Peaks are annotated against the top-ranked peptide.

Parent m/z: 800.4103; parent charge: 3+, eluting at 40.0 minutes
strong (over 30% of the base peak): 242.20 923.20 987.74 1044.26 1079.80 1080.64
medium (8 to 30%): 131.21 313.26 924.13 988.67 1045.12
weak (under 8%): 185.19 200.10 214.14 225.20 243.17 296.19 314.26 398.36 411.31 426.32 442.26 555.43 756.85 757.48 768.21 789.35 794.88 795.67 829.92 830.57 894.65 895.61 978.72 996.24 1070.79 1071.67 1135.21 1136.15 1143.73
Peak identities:
829.92 → y14²⁺
894.65 → y15²⁺
923.20 → y16²⁺
987.74 → y17²⁺
1044.26 → y18²⁺
1079.80 → y19²⁺
242.20 → b2
313.26 → b3
426.32 → b4
555.43 → b5
225.20 → b2-NH3
296.19 → b3-NH3
214.14 → a2
398.36 → a4
Leading candidate: LQALEGENTEAQELNRQQSIK
Estimated probability: 90%
Mods: none
Calculated mass: 2398.2088 Da
Explained intensity: 62%
Bond coverage: 6 of 20
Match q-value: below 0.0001
Protein: FYVE and coiled-coil domain-containing protein 1 (Fyco1, Q8VDC1)
Order not shown by the fragments: L1-Q2, N8-K21

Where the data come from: The material is from Mus musculus. Brain subcellular fractionation gave CHAPS-solubilised synaptic membranes; co-IP used anti-CTNND2 or IgG cross-linked to protein G magnetic beads; on-bead trypsin/LysC digestion; C18 StageTip desalting; LC-MS/MS on an Orbitrap Fusion. Sample conditions: strain: Swiss; material: brain synaptic membrane fraction; time: postnatal day 15. Enzymatic digestion was performed using trypsin. How were the spectra acquired? On Orbitrap Fusion, using HCD. Low-resolution MS/MS; allow 0.5 m/z on fragment masses.